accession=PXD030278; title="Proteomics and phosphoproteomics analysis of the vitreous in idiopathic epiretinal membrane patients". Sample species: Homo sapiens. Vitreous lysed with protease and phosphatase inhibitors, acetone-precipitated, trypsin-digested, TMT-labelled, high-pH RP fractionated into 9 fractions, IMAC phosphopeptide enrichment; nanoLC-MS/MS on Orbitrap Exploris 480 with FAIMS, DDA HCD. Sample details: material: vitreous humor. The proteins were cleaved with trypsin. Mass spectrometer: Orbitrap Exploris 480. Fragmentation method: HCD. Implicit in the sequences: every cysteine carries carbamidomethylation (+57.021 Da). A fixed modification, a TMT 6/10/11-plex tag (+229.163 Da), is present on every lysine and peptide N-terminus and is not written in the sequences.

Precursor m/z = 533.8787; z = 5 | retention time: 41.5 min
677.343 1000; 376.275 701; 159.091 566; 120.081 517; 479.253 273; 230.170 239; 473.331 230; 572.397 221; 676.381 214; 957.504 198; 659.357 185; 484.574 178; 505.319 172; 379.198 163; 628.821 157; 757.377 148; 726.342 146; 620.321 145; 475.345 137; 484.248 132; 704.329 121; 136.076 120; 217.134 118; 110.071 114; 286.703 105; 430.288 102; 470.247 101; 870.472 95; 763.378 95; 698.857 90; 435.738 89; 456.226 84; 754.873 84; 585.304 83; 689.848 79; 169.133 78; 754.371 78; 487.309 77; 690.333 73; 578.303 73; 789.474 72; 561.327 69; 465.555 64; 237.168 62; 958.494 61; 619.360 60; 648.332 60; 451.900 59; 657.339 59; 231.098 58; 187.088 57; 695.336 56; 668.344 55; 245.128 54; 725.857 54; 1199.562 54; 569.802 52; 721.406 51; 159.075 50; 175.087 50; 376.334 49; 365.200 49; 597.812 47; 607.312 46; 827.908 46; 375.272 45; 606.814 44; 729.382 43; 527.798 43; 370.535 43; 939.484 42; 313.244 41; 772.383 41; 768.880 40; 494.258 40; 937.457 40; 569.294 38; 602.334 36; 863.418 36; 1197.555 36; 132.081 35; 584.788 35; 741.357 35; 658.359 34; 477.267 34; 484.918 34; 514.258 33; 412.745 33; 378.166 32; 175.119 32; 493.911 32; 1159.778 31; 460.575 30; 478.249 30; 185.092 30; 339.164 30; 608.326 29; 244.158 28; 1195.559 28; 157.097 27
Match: EGFGHLSPTGTTEFWLGNEK (confidence 99%)
Calculated monoisotopic mass: 2664.3590 Da; Share of listed intensity explained: 50%; Cleavages seen: 13 of 19; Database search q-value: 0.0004; From protein: Fibrinogen gamma chain (FGG, P02679); Species: Homo sapiens; Measured neutral mass: 2664.357 Da; Residues whose order the peaks leave open: E1-G4, P8-T9, T12-E13, F14-W15
Ion assignments: imm(H) (110.071) | imm(F) (120.081) | int SP-CO (157.097) | int TG (159.075) | imm(W) (159.091) | int SP (185.092) | tag ion (230.170) | int TE (231.098) | y2-H2O^2 (244.158) | y1 (376.275) | int TEF (378.166) | b5^2 (379.198) | b6^2 (435.738) | b7-H2O^2 (470.247) | b7^2 (479.253) | y2-H2O (487.309) | y2 (505.319) | b9-H2O^2 (569.294) | b9^2 (578.303) | b10-H2O^2 (597.812) | y3-NH3 (602.334) | b10^2 (606.814) | b10^2 iso1 (607.312) | y3 (619.360) | b4 (620.321) | b11-H2O^2 (648.332) | b11^2 (657.339) | y4-NH3 (659.357) | y9-NH3^2 (668.344) | y4 (676.381) | b12-H2O^2 (698.857) | b5 (757.377) | b13-H2O^2 (763.378) | b13^2 (772.383) | y5 (789.474) | b6 (870.472) | b7-H2O (939.484) | b7 (957.504)